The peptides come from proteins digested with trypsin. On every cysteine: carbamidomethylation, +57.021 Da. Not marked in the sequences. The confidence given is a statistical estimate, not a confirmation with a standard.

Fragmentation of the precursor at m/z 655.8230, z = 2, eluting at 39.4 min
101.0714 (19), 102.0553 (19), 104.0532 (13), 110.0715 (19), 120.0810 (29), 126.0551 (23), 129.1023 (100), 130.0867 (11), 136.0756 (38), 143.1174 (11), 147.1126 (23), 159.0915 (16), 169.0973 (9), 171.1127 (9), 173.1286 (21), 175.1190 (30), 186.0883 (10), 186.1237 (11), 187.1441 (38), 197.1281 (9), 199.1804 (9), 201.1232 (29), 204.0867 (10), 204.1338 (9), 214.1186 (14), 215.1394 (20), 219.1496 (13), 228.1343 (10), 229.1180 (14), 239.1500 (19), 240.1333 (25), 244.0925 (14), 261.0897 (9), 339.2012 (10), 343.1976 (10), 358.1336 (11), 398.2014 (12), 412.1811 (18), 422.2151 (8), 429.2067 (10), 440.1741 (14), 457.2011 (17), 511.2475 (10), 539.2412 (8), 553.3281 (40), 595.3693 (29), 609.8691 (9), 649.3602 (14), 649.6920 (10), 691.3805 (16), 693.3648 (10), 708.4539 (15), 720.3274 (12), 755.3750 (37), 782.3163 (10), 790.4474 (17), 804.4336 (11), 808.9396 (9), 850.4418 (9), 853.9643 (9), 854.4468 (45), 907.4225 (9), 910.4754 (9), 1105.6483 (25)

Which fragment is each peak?
101.0714  immonium Q
102.0553  immonium E
104.0532  immonium M
129.1023  y1-H2O+
130.0867  y1-NH3+
136.0756  immonium Y
147.1126  y1+
244.0925  b3+
358.1336  b4+
422.2151  y3+
429.2067  a5+
440.1741  b5-NH3+
457.2011  b5+
539.2412  b6-NH3+
691.3805  y6-CH4SO+
755.3750  y6+
790.4474  y7-CH4SO+
854.4468  y7+

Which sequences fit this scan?
GGENVVGYLM(+15.99)QK (99%)